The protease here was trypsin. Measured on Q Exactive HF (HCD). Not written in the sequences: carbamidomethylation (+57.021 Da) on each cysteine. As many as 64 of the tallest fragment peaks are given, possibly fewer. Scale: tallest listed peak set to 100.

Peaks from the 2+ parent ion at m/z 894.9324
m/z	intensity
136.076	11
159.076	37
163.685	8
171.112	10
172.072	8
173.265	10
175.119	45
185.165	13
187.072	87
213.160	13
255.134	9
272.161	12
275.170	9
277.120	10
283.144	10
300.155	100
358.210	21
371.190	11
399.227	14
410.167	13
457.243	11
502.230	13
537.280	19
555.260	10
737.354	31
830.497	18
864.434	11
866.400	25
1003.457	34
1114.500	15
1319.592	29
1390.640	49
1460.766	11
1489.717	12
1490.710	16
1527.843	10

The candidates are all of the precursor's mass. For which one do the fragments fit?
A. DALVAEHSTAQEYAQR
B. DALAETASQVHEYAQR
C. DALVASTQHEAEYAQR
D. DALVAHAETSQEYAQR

(C)

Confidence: 99%
Ions assigned: {"Y immonium": 136.076, "a2+": 159.076, "internal VA": 171.112, "y1+": 175.119, "internal LV-CO": 185.165, "b2+": 187.072, "internal LV": 213.160, "a3+": 272.161, "b3+": 300.155, "b4+": 399.227, "y8++": 502.230, "y4+": 537.280, "y6+": 737.354, "y7+": 866.400, "y8+": 1003.457, "y9-NH3+": 1114.500, "y11+": 1319.592, "y12+": 1390.640, "y13+": 1489.717, "y13+ isotope": 1490.710}